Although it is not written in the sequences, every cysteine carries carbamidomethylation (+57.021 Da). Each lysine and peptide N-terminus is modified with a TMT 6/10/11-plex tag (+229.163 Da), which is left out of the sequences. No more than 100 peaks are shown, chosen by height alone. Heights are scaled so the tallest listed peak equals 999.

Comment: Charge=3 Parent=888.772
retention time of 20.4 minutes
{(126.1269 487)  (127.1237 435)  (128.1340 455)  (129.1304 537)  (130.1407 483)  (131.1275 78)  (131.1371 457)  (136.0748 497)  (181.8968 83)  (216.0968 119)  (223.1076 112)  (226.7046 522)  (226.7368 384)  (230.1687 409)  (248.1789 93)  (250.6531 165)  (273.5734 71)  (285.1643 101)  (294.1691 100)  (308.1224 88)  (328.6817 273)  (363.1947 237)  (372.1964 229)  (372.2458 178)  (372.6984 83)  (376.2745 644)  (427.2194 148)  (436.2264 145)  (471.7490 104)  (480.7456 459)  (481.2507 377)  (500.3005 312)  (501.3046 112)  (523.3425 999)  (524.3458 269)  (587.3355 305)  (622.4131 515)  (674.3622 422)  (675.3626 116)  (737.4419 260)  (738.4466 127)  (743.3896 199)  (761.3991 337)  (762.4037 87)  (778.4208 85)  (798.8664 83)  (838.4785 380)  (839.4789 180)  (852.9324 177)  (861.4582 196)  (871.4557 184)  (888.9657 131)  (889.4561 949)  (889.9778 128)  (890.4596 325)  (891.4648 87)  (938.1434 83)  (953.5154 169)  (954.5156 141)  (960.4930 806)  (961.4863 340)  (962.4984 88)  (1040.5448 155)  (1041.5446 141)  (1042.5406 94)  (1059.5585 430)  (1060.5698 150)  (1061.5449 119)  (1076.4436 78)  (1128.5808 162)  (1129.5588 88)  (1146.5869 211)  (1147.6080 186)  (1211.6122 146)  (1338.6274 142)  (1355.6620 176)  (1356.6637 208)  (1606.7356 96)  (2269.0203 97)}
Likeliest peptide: AAQSSSQAVSYGSGNSDTDVFK 99%
Share of listed intensity explained: 68% | Bonds covered: 17 of 21 | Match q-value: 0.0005 | Neutral mass: 2663.294 Da | Specificity: one end was not made by the enzyme
Annotated peaks: 126.1269 reporter; 127.1237 reporter; 128.1340 reporter; 129.1304 reporter; 130.1407 reporter; 131.1371 reporter; 136.0748 immonium Y; 216.0968 internal QS; 230.1687 cleaved tag; 308.1224 internal SYG; 372.2458 b2; 376.2745 y1; 500.3005 b3; 501.3046 b3 iso1; 523.3425 y2; 524.3458 y2 iso1; 587.3355 b4; 622.4131 y3; 674.3622 b5; 675.3626 b5 iso1; 737.4419 y4; 738.4466 y4 iso1; 743.3896 b6-H2O; 761.3991 b6; 762.4037 b6 iso1; 838.4785 y5; 839.4789 y5 iso1; 871.4557 b7-H2O; 953.5154 y6; 954.5156 y6 iso1; 960.4930 b8; 961.4863 b8 iso1; 962.4984 b8 iso2; 1040.5448 y7; 1041.5446 y7 iso1; 1042.5406 y7 iso2; 1059.5585 b9; 1060.5698 b9 iso1; 1128.5808 b10-H2O; 1129.5588 b10-NH3; 1146.5869 b10; 1147.6080 b10 iso1; 1211.6122 y9; 1338.6274 y11-NH3; 1355.6620 y11; 1356.6637 y11 iso1

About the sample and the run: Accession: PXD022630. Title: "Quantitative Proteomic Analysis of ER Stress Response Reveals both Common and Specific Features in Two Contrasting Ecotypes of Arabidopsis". Organism(s): Arabidopsis thaliana. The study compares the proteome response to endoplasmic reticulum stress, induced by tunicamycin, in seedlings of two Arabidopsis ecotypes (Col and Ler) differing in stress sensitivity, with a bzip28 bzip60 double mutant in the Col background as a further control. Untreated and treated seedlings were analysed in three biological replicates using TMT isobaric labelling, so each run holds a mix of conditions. Sample details: material: whole seedlings. The peptides come from proteins digested with trypsin. Instrument used: Q Exactive. Fragmentation used: HCD.